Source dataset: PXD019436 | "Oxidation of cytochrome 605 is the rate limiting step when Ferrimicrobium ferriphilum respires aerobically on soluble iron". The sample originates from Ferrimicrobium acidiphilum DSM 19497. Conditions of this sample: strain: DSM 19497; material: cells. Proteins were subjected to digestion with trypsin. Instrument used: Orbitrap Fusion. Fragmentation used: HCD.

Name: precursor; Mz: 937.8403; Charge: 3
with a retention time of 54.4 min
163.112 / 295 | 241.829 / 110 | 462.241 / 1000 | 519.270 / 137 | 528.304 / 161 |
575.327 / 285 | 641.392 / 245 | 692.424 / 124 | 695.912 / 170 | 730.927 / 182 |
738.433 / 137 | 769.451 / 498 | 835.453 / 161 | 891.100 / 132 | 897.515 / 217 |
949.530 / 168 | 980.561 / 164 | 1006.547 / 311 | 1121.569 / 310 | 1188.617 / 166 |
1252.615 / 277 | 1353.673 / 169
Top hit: VVVTEIQPLPALEAVMDGFQVLPM[Oxidation]AK - strong, 85% / something unlisted - very weak, 15%
Modifications: oxidation on M24
Molecular formula: C128H211N29O37S2
Monoisotopic mass: 2810.4962 Da
Mass error: +1.0 ppm
Explained intensity: 63%
Cleavages seen: 9 of 25
From protein: Adenosylhomocysteinase (ahcY, A0A0D8FXT6)
Residues: 233-258
Precursor neutral mass: 2810.499 Da
Stretches of unproven order: V1-E5, P8-V15, F19-V21, P23-K26
Explained peaks:
  462.24 y4
  528.30 b5
  575.33 y5
  641.39 b6
  769.45 b7
  949.53 y8
  1006.55 y9
  1121.57 y10
  1188.62 y11-CH4SO
  1252.62 y11